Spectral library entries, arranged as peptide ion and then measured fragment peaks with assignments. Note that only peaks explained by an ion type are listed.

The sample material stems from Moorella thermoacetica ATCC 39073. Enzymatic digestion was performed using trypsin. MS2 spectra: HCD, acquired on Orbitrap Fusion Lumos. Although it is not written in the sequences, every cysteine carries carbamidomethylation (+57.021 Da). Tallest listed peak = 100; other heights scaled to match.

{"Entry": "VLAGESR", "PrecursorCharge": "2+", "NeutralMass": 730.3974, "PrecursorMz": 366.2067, "peakList": [[157.109, 4, "y1-H2O"], [158.093, 21, "y1-NH3"], [175.119, 91, "y1"], [185.165, 99, "a2"], [213.160, 15, "b2"], [245.125, 13, "y2-NH3"], [258.109, 6, "int. AGE"], [262.151, 39, "y2"], [431.190, 4, "y4-NH3"], [448.216, 22, "y4"], [501.240, 4, "y5-H2O"], [502.227, 7, "y5-NH3"], [519.253, 100, "y5"], [632.337, 24, "y6"]]}
Assignment confidence: 95%

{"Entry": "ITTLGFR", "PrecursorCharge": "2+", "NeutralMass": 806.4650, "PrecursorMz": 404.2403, "peakList": [[120.081, 20, "imm. F"], [143.118, 15, "int. LG-CO"], [158.093, 15, "y1-NH3"], [171.113, 5, "int. LG"], [175.119, 55, "y1"], [177.102, 6, "int. GF-CO"], [187.144, 56, "a2"], [197.129, 16, "b2-H2O"], [205.098, 3, "int. GF"], [215.139, 20, "b2"], [298.177, 6, "b3-H2O"], [305.158, 3, "y2-NH3"], [322.189, 4, "y2"], [362.182, 10, "y3-NH3"], [379.209, 34, "y3"], [475.266, 4, "y4-NH3"], [492.292, 30, "y4"], [575.333, 3, "y5-H2O"], [576.316, 3, "y5-NH3"], [593.341, 100, "y5"], [676.373, 7, "y6-H2O"], [694.389, 74, "y6"]]}
Assignment confidence: 99%

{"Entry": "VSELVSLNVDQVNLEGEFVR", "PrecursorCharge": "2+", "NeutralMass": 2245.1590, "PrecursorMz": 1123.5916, "peakList": [[120.081, 8, "imm. F"], [169.097, 20, "b2-H2O"], [173.129, 5, "int. SL-CO"], [175.119, 34, "y1"], [185.165, 11, "int. LV-CO"], [187.108, 20, "b2"], [199.072, 8, "int. SE-H2O"], [201.124, 8, "int. SL"], [213.160, 10, "int. LV"], [215.139, 7, "int. EL-CO"], [217.081, 22, "int. SE"], [228.134, 10, "int. LN"], [243.135, 9, "int. EL"], [244.092, 7, "int. DQ"], [274.188, 7, "y2"], [282.181, 19, "int. LVS-H2O"], [298.140, 64, "b3-H2O"], [300.193, 9, "int. LVS"], [312.155, 19, "int. SEL-H2O"], [315.168, 10, "int. SLN"], [316.150, 48, "b3"], [330.166, 53, "int. SEL"], [401.242, 23, "a4"], [411.225, 20, "b4-H2O"], [414.236, 8, "int. VSLN"], [421.255, 24, "y3"], [429.235, 61, "b4"], [500.311, 8, "a5"], [510.296, 9, "b5-H2O"], [528.305, 12, "b5"], [550.303, 6, "y4"], [597.325, 12, "b6-H2O"], [607.322, 59, "y5"], [736.362, 32, "y6"], [849.449, 22, "y7"], [946.473, 10, "y8-NH3"], [963.490, 68, "y8"], [1062.553, 33, "y9"], [1173.593, 17, "y10-NH3"], [1190.619, 67, "y10"], [1288.625, 8, "y11-NH3"], [1305.645, 90, "y11"], [1404.717, 47, "y12"], [1501.734, 14, "y13-NH3"], [1518.761, 91, "y13"], [1631.843, 33, "y14"], [1701.841, 13, "y15-NH3"], [1718.873, 100, "y15"], [1800.929, 6, "y16-NH3"]]}
Assignment confidence: 99%

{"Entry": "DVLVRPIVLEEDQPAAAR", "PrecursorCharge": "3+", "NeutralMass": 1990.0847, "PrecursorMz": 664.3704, "peakList": [[175.119, 29, "y1"], [187.108, 57, "a2"], [215.102, 26, "b2"], [246.156, 11, "y2"], [388.228, 14, "y4"], [485.283, 100, "y5"], [550.264, 8, "y10²⁺"], [583.358, 10, "b5"], [596.317, 22, "y6-NH3"], [613.344, 34, "y6"], [728.369, 31, "y7"], [793.493, 19, "b7"], [832.456, 9, "y15²⁺"], [839.401, 9, "y8-H2O"], [857.409, 29, "y8"], [864.566, 19, "a8"], [889.006, 31, "y16²⁺"], [889.508, 43, "y16²⁺ iso1"], [892.562, 58, "b8"], [1005.647, 27, "b9"], [1099.532, 10, "y10"], [1134.690, 23, "b10"], [1378.745, 11, "b12"]]}
Assignment confidence: 99%